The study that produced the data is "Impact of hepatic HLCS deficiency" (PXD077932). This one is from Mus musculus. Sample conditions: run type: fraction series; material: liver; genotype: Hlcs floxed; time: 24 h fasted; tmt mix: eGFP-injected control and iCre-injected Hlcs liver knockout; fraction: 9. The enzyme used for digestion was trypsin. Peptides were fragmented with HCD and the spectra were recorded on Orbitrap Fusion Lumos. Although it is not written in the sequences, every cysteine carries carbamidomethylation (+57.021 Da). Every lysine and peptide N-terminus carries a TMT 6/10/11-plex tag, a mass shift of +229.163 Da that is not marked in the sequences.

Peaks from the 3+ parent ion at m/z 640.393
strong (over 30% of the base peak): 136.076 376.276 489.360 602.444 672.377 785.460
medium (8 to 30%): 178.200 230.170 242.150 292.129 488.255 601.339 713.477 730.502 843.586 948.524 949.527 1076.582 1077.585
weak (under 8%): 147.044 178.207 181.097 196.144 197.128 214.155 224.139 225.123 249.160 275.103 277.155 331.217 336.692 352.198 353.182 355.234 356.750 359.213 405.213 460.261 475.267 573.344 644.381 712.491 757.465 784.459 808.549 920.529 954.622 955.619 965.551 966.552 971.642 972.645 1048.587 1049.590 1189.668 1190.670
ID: EELALYQIQLLK (very high)
Molecular formula: C84[13C]8H153N17[15N]2O24; Theoretical neutral mass: 1918.1545 Da; Intensity explained: 91%; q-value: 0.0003; Species: Mus musculus; Order not shown by the fragments: none
Peaks accounted for: 136.076 Y immonium; 214.155 QI-CO internal; 230.170 tag ion; 242.150 QI internal; 249.160 LY-CO internal; 277.155 LY internal; 292.129 YQ internal; 331.217 a1; 355.234 IQL internal; 359.213 b1; 376.276 y1; 405.213 LYQ internal; 460.261 a2; 488.255 b2; 489.360 y2; 573.344 a3; 601.339 b3; 602.444 y3; 644.381 a4; 672.377 b4; 712.491 y4-H2O; 713.477 y4-NH3; 730.502 y4; 757.465 a5; 785.460 b5; 843.586 y5; 920.529 a6; 948.524 b6; 949.527 b6 iso1; 954.622 y6-NH3; 971.642 y6; 972.645 y6 iso1; 1048.587 a7; 1076.582 b7; 1077.585 b7 iso1; 1189.668 b8; 1190.670 b8 iso1